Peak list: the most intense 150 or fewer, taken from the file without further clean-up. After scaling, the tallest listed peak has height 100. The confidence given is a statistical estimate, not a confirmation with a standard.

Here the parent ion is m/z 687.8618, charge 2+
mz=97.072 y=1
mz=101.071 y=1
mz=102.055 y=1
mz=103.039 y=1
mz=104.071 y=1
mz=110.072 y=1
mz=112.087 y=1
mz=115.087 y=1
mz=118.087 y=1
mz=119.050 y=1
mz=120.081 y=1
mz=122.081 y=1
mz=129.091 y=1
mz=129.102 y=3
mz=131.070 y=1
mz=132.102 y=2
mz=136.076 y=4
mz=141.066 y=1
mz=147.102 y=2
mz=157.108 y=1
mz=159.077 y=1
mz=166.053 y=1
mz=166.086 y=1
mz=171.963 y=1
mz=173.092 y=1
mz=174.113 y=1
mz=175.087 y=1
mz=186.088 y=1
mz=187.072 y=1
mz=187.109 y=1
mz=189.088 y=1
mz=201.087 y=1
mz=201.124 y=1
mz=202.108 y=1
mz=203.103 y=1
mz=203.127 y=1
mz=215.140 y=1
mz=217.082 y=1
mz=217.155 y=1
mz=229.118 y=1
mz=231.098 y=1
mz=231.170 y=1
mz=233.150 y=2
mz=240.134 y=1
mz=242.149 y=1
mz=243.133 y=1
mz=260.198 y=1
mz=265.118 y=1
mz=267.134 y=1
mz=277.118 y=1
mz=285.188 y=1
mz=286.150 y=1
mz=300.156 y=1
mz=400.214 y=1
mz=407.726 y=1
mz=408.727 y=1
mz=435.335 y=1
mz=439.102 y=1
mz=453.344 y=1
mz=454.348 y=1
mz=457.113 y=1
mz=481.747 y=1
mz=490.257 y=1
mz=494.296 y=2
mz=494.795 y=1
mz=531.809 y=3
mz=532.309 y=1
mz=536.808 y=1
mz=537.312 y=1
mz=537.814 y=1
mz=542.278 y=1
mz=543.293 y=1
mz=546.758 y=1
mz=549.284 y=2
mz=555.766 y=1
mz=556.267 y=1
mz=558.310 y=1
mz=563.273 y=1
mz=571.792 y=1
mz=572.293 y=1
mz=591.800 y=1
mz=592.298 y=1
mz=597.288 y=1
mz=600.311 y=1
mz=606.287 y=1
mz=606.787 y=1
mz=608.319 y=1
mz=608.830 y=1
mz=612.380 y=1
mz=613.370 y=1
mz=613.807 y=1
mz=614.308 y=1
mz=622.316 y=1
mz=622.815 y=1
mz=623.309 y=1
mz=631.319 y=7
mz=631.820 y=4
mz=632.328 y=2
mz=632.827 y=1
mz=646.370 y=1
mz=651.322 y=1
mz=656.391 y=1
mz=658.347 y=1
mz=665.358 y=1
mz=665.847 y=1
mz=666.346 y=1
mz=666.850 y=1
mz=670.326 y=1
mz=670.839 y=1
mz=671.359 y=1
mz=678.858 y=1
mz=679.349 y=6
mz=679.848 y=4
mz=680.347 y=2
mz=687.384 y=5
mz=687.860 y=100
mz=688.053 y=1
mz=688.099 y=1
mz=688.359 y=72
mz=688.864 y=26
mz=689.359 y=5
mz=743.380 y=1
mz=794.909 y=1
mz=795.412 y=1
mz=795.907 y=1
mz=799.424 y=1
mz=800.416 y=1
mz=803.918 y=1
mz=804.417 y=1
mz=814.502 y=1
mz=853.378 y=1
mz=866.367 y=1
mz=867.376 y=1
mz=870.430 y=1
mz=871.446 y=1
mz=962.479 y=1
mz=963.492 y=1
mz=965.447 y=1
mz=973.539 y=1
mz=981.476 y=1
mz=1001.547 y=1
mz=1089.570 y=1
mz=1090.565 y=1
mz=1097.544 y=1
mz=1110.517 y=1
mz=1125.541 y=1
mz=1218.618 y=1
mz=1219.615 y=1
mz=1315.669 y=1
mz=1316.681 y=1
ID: REFVRQYYTL
Probability correct: 99%
Also possible: none in contention
PTMs: none
Theoretical neutral mass: 1373.7092 Da
Mass error: -0.1 ppm
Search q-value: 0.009
What each peak is:
Q immonium: 101.071
E immonium: 102.055
R-NH3 immonium: 112.087
F immonium: 120.081
y1: 132.102
Y immonium: 136.076
y2-H2O: 215.140
y2: 233.150
b2: 286.150
b6-NH3++: 400.214
b6++: 408.727
b7-NH3++: 481.747
b7++: 490.257
b8-NH3++: 563.273
b8++: 571.792
b8++ isotope: 572.293
b9-NH3++: 613.807
b9-NH3++ isotope: 614.308
b9++: 622.316
b9++ isotope: 622.815
b5-NH3: 671.359
prec-H2O++: 678.858
prec-NH3++: 679.349
prec-NH3++ isotope: 679.848
prec-NH3++ 2nd isotope: 680.347
prec++: 687.860
prec++ isotope: 688.359
prec++ 2nd isotope: 688.864
b6-NH3: 799.424
b7-NH3: 962.479
y8: 1089.570
y8 isotope: 1090.565
b8-NH3: 1125.541
y9: 1218.618
y9 isotope: 1219.615

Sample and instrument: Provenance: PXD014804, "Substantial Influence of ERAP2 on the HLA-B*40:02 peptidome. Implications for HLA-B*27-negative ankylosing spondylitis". This one is from Homo sapiens. Sample conditions: strain: HMy2.C1R transfected with HLA-B*40:02; material: B lymphoblastoid cells; extract: HLA class I-bound peptides (W6/32 immunoaffinity, acid elution). No digest: the peptides were measured without adding a protease. Instrument used: Q Exactive. Fragmentation used: HCD.